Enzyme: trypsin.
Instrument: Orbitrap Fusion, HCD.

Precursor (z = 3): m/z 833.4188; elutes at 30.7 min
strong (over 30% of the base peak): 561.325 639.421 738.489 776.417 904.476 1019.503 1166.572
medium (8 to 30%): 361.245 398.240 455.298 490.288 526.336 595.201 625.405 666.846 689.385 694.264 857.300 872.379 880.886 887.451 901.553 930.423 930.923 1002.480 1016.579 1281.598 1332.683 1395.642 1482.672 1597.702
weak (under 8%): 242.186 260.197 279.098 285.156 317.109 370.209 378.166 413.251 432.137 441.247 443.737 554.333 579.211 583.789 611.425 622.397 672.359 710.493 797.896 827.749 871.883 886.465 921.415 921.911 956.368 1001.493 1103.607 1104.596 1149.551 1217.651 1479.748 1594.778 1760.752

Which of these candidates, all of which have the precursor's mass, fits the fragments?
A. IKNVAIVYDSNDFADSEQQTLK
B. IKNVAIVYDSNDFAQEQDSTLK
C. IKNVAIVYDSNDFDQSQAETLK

Answer: C (IKNVAIVYDSNDFDQSQAETLK). The number of matched b and y ions is 24 for A, 24 for B and 31 for C.

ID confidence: high, 99%
Peak identities: 242.186 (b2), 260.197 (y2), 279.098 (YD internal), 285.156 (NVA internal), 317.109 (DSN internal), 361.245 (y3), 378.166 (VYD internal), 398.240 (NVAI internal), 413.251 (KNVA internal), 432.137 (DSND internal), 443.737 (y8-H2O²⁺), 455.298 (b4), 490.288 (y4), 526.336 (b5), 561.325 (y5), 583.789 (y10²⁺), 611.425 (a6), 622.397 (b6-NH3), 639.421 (b6), 666.846 (b12²⁺), 672.359 (y6-NH3), 689.385 (y6), 710.493 (a7), 738.489 (b7), 776.417 (y7), 797.896 (b14²⁺), 827.749 (p-NH3³⁺), 871.883 (y15-H2O²⁺), 872.379 (y15-NH3²⁺), 880.886 (y15²⁺), 886.465 (y8-H2O), 887.451 (y8-NH3), 901.553 (b8), 904.476 (y8), 921.415 (y16-H2O²⁺), 921.911 (y16-NH3²⁺), 930.423 (y16²⁺), 930.923 (y16²⁺ 13C), 1001.493 (y9-H2O), 1002.480 (y9-NH3), 1016.579 (b9), 1019.503 (y9), 1103.607 (b10), 1149.551 (y10-NH3), 1166.572 (y10), 1217.651 (b11), 1281.598 (y11), 1332.683 (b12), 1395.642 (y12), 1479.748 (b13), 1482.672 (y13), 1594.778 (b14), 1597.702 (y14), 1760.752 (y15)